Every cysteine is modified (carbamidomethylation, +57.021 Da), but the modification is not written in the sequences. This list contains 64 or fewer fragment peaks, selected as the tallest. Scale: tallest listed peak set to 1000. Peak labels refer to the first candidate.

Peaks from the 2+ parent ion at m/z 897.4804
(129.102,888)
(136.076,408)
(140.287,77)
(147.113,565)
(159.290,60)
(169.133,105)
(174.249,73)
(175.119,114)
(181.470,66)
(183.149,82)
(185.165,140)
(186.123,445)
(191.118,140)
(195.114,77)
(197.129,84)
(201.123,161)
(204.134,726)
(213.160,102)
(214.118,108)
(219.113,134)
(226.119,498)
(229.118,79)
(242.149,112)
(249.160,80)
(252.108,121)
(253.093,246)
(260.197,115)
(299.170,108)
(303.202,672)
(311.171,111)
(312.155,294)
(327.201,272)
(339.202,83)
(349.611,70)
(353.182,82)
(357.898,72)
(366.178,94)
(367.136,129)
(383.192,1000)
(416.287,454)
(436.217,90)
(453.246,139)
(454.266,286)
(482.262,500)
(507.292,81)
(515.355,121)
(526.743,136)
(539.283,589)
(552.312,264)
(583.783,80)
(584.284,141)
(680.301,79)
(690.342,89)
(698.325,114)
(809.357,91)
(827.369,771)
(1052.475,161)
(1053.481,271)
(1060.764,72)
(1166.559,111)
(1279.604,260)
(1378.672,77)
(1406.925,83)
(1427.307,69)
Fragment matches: 147.113 -> y1 +K, 204.134 -> y2 +G, 303.202 -> y3 +V, 416.287 -> y4 +I, 515.355 -> y5 +V, 219.113 -> b2 +FA, 584.284 -> b5 +IDH, 698.325 -> b6 +N, 827.369 -> b7 +E, 1052.475 -> b9 +PQ, 526.743 -> b9(2+), 1279.604 -> b11 +LN, 1378.672 -> b12 +V, 129.102 -> y1-H2O, 186.123 -> y2-H2O, 809.357 -> b7-H2O, 191.118 -> a2, 327.201 -> int. LNV, 339.202 -> int. PQL, 366.178 -> int. IDH, 367.136 -> int. DHN, 453.246 -> int. PQLN, 552.312 -> int. PQLNV
Best hit: FAIDHNEPQLNVIVGK
ID confidence: 99%
Modifications: none
Theoretical neutral mass: 1792.9472 Da
Backbone bonds with an ion: 10 of 15
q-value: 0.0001
Source protein: Endonuclease NBR9 (NBR9, Q08954)
Position in protein: 117-132
Protein's organism: Saccharomyces cerevisiae
Order not fixed by the main ion series: F1-A2, I3-H5, P8-Q9, L10-N11

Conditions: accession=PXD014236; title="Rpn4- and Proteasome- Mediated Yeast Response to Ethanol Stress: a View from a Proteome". The specimen is from Saccharomyces cerevisiae. Sample conditions: medium: YPD. The peptides result from digestion with trypsin. Mass spectrometer: Q Exactive HF.